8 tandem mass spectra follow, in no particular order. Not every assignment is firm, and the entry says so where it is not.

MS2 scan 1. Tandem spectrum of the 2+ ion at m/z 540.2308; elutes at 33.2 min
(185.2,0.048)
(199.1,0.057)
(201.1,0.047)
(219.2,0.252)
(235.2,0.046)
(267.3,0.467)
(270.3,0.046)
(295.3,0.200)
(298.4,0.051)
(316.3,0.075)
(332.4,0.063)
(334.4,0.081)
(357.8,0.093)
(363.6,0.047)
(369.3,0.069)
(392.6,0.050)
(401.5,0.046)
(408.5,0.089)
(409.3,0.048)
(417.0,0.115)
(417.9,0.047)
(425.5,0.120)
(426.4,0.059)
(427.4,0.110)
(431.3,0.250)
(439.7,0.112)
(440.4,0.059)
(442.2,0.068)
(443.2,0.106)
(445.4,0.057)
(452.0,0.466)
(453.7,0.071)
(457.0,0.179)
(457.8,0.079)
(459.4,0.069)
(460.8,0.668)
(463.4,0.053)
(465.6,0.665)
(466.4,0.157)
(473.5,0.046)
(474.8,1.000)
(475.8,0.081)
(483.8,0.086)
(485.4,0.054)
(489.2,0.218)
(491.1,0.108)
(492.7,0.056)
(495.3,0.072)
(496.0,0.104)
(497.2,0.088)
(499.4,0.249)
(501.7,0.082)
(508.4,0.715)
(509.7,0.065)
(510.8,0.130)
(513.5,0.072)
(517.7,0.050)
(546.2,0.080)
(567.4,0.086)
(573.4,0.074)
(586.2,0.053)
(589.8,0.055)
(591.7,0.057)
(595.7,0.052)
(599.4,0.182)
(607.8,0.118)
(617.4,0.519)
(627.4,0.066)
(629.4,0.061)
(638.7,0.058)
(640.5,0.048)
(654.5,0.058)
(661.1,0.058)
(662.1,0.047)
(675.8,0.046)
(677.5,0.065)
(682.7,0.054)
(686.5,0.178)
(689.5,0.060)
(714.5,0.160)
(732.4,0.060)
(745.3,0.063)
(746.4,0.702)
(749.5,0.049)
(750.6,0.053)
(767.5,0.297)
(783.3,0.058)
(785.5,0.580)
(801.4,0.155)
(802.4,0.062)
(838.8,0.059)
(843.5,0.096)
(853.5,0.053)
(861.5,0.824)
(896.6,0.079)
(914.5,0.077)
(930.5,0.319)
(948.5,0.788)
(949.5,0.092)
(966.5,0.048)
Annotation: 219.2 y2; 463.4 y4; 785.5 y8; 295.3 b2; 489.2 b4; 617.4 b6; 746.4 b7; 861.5 b8; 431.3 b8++; 948.5 b9; 474.8 b9++; 316.3 y3-H2O; 445.4 y4-H2O; 573.4 y6-H2O; 914.5 y9-H2O; 599.4 b6-H2O; 930.5 b9-H2O; 267.3 a2; 334.4 y3 or b3-H2O; 949.5 b9 iso1
Rank 1: FFGHGAEDSL (firm, 99%)

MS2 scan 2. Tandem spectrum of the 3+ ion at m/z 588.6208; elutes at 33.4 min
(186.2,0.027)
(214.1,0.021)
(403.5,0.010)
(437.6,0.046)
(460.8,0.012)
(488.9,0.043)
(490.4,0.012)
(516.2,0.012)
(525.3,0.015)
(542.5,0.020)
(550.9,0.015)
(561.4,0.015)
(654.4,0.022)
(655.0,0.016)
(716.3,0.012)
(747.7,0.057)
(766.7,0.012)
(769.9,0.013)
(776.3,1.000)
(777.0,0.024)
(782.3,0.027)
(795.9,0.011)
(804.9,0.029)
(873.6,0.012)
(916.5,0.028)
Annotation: 654.4 y11++; 747.7 y12++; 214.1 b2; 186.2 a2; 776.3 y6 or y13++
Rank 1: [Carbamidomethyl]-GVGWSHPLPQC[Carbamidomethyl]EIVK (speculative, 35%)

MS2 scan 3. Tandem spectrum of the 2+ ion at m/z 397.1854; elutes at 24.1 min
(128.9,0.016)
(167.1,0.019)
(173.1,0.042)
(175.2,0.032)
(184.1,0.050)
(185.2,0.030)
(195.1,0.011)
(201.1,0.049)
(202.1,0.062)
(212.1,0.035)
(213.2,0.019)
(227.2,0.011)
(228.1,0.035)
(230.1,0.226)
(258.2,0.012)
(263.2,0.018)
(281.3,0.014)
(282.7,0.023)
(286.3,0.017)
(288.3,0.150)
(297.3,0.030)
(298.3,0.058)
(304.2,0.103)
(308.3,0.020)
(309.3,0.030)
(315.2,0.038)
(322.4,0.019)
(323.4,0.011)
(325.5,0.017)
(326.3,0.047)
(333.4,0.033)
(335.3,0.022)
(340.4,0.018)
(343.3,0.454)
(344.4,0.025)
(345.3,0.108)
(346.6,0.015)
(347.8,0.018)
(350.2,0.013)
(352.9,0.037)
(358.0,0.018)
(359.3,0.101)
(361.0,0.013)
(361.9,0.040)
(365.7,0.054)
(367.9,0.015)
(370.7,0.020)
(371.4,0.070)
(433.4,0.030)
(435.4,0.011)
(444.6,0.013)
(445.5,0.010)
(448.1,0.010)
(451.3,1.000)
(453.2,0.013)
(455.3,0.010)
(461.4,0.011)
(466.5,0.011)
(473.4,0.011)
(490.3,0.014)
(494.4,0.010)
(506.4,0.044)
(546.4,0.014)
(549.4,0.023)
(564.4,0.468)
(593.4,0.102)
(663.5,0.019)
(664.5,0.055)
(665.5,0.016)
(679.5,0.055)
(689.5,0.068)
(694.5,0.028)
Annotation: 175.2 y1; 359.3 y3; 506.4 y4; 593.4 y5; 297.3 y5++; 664.5 y6; 201.1 b2; 288.3 b3; 173.1 a2; 665.5 y6 iso1
Rank 1: EASFSPR (speculative, 35%)

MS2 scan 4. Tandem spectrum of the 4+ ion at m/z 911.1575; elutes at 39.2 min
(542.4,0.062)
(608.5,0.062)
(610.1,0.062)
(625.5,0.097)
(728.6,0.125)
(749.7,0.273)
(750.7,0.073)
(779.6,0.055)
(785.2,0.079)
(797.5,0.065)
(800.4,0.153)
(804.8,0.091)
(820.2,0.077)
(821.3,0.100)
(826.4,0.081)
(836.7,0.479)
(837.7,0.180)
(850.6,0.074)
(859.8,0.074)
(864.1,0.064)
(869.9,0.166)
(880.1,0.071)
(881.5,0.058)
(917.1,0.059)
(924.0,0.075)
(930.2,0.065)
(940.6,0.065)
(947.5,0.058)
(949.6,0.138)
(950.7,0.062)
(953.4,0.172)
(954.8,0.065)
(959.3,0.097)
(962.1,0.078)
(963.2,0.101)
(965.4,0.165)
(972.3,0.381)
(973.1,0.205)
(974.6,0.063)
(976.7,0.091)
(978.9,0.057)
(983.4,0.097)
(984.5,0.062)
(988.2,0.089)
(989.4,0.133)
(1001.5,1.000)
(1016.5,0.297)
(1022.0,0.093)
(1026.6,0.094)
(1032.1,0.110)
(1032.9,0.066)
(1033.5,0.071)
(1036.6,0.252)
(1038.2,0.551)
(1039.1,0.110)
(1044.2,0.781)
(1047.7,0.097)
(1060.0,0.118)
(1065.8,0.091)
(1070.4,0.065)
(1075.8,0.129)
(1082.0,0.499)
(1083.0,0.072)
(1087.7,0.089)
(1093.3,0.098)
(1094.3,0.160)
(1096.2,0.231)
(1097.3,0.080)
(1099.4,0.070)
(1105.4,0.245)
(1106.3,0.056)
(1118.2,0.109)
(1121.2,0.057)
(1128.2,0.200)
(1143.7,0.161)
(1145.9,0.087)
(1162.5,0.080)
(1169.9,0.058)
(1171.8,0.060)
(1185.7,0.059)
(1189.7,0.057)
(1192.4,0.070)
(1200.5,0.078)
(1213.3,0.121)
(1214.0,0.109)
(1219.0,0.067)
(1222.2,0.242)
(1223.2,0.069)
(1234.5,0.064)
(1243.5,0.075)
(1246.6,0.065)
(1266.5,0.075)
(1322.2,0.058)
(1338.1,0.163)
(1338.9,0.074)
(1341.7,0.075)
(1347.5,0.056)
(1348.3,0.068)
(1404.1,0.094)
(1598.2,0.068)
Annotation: nothing assigned
Rank 1: unidentified

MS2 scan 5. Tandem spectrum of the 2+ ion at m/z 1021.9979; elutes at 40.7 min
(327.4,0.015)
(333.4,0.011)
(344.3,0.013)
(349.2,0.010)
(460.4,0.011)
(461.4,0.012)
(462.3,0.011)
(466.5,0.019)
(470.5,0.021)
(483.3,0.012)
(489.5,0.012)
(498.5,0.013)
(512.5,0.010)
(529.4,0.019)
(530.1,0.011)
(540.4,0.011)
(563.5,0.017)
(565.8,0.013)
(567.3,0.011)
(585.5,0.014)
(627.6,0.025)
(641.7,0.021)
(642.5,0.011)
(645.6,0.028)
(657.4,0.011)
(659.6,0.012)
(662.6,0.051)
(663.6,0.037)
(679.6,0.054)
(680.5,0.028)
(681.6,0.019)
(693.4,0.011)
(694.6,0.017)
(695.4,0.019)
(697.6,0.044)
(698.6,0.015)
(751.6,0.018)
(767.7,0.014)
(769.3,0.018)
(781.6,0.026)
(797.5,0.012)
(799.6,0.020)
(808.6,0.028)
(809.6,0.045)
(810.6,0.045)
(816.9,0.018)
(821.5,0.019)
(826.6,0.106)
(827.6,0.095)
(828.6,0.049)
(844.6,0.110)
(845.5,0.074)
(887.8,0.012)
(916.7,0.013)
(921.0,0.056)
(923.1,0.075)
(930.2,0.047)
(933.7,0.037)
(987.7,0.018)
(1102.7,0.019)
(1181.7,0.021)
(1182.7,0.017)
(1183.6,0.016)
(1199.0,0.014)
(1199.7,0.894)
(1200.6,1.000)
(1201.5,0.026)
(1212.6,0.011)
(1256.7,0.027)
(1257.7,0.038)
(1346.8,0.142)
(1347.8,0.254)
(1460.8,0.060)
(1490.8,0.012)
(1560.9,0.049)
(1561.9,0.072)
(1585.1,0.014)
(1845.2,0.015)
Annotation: 1199.7 y11; 1346.8 y12; 1560.9 y14; 697.6 b7; 844.6 b8; 1181.7 y11-H2O; 679.6 b7-H2O; 826.6 b8-H2O; 698.6 b7 iso1; 845.5 b8 iso1
Rank 1: ANPTVTLFPPSSEELQANK (good, 90%)

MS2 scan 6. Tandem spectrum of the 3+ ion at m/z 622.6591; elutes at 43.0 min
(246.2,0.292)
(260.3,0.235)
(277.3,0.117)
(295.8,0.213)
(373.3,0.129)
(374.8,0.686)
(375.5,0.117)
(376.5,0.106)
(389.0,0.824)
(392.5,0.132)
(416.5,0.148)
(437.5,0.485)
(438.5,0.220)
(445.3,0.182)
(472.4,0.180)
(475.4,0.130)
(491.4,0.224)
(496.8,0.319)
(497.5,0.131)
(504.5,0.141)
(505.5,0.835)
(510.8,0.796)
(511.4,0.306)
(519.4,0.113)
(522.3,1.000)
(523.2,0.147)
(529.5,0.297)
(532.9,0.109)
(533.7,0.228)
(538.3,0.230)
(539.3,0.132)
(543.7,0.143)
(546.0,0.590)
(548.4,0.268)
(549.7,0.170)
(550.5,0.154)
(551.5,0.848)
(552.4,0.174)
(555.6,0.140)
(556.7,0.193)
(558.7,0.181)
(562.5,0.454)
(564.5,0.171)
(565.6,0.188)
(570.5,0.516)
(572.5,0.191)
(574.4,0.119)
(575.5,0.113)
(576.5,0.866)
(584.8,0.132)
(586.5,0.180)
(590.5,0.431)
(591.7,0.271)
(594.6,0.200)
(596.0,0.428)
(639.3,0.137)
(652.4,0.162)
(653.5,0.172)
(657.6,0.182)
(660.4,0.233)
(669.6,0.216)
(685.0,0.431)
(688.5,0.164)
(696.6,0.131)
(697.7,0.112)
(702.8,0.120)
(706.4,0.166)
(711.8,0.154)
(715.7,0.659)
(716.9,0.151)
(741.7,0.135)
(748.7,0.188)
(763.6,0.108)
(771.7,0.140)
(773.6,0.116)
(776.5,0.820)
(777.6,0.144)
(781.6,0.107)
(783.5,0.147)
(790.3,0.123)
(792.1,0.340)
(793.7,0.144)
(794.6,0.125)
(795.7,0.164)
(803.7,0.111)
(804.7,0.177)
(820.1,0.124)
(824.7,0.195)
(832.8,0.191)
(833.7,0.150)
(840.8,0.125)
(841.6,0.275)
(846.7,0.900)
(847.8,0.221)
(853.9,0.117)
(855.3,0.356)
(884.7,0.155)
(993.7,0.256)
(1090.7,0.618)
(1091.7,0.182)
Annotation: nothing assigned
Rank 1: no confident match

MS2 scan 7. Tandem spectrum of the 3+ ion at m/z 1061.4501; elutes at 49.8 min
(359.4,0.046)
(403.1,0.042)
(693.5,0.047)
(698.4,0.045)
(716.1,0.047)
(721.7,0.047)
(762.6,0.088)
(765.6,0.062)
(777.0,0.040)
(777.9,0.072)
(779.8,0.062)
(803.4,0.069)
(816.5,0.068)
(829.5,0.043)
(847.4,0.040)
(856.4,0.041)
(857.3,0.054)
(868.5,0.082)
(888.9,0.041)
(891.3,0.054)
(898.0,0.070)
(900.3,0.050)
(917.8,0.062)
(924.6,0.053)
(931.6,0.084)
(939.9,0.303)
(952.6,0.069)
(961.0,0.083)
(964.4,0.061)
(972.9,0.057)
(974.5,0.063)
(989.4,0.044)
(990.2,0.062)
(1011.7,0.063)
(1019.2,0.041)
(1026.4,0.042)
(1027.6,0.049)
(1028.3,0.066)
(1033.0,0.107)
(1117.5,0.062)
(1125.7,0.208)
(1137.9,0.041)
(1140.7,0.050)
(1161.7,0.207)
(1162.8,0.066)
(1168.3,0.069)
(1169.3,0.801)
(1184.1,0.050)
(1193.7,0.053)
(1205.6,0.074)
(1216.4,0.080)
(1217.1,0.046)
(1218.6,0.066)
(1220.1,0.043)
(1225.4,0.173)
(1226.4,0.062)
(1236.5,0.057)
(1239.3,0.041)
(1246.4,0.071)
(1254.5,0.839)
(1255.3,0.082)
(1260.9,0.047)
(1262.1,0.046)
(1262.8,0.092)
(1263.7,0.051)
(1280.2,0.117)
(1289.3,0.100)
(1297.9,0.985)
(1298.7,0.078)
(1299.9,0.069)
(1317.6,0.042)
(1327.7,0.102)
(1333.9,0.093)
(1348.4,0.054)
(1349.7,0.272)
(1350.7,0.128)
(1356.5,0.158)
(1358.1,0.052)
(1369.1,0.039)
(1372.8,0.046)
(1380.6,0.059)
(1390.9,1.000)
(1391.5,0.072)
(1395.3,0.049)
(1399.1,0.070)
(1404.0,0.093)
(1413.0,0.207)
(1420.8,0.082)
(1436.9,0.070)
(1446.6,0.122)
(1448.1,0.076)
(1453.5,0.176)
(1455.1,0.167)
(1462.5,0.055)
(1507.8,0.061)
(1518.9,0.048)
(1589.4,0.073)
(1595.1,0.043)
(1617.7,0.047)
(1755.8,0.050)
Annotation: nothing assigned
Rank 1: none found

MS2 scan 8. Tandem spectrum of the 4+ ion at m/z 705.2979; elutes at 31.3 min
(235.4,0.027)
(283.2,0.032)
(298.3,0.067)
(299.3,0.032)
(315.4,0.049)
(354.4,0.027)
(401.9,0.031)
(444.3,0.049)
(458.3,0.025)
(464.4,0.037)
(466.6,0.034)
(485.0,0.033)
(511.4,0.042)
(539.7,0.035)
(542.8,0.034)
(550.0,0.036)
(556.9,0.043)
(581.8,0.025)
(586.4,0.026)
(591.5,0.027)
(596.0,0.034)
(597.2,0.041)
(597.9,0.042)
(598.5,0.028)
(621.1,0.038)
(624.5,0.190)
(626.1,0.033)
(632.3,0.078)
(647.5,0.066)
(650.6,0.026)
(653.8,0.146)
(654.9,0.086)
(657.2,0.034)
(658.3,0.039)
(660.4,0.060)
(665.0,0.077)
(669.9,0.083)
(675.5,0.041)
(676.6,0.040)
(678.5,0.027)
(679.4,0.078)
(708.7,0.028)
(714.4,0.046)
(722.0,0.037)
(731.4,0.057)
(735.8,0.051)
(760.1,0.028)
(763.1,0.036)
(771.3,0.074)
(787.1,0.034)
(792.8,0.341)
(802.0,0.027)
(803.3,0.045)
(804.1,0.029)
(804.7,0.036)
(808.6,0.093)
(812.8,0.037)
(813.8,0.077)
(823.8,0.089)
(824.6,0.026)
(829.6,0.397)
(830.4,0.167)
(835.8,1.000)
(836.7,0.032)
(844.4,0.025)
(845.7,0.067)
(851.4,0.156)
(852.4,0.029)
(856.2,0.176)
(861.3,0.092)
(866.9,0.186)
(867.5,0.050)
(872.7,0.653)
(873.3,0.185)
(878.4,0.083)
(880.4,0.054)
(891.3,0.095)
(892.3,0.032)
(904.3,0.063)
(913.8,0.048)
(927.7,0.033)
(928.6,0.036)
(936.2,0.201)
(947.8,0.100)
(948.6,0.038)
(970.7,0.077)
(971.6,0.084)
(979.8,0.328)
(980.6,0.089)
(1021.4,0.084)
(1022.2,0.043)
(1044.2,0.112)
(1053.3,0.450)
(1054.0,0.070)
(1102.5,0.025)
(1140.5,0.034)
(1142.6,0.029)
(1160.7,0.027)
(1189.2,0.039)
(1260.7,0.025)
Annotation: 856.2 y14++; 936.2 y15++; 624.5 y15+++; 979.8 y16++; 1053.3 y17++; 792.8 y20+++; 835.8 y21+++; 878.4 y22+++; 444.3 b3; 714.4 b6; 861.3 b7; 1044.2 y17-H2O++; 829.6 y21-H2O+++
Rank 1: WQEGNVFSC[Carbamidomethyl]SVM[Oxidation]HEALHNHYTQK (fair, 70%); alternatively WQQ[Deamidated]GNVFSC[Carbamidomethyl]SVM[Oxidation]HEALHNHYTQK (speculative, 5%); alternatively WQQGN[Deamidated]VFSC[Carbamidomethyl]SVM[Oxidation]HEALHNHYTQK (speculative, 5%)

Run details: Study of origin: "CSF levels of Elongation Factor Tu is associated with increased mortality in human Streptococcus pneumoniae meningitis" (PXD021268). The material is from Homo sapiens. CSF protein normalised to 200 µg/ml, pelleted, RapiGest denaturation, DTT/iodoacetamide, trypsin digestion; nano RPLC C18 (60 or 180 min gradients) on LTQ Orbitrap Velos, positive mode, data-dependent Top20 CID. The protease here was trypsin. Peptide fragmentation: CID. Fragments were measured at unit resolution, so match them within 0.5 m/z.